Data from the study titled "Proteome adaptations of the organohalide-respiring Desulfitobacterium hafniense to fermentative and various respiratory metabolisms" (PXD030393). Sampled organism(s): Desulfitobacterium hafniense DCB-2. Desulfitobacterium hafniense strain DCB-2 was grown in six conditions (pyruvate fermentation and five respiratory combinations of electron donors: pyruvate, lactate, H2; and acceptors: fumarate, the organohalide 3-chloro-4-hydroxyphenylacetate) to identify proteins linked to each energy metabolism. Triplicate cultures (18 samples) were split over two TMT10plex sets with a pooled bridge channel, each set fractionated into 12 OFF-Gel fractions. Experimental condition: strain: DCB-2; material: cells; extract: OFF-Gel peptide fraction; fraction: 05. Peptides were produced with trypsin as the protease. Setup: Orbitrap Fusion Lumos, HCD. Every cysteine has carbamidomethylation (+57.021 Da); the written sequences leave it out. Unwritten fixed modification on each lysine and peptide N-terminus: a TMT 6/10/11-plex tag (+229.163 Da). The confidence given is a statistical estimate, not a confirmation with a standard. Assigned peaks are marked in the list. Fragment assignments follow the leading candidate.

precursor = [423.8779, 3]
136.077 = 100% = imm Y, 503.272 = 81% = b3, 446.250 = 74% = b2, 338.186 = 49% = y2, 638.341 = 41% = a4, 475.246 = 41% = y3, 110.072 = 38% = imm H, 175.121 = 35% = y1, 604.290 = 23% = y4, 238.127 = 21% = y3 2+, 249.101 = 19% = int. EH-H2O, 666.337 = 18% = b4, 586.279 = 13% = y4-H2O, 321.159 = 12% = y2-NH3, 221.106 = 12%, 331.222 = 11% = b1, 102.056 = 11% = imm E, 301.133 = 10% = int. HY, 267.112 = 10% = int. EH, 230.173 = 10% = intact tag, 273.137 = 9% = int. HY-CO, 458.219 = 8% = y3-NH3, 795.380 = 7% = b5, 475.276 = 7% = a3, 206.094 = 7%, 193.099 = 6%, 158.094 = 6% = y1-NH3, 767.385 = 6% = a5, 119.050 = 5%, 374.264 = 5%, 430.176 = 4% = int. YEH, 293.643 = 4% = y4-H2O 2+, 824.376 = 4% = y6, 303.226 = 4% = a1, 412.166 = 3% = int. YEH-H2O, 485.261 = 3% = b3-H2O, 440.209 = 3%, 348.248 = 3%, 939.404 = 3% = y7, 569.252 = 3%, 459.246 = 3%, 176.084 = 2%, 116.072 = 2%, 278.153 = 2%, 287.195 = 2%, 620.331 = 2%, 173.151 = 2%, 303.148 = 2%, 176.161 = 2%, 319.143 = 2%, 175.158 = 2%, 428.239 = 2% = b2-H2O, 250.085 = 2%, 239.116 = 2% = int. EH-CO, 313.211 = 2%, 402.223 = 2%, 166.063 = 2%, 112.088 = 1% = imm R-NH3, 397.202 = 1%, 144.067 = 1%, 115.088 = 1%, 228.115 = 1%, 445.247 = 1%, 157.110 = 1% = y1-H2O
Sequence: TDGYEHYR
Reliability: almost certain
Calculated mass: 1268.5989 Da
Share of listed intensity explained: 90%
Backbone bonds with an ion: 7 of 7
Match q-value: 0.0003
From protein: Sigma54 specific transcriptional regulator, Fis family (Dhaf_1014, B8FYI7)
Position in protein: 135-142
Precursor neutral mass: 1268.612 Da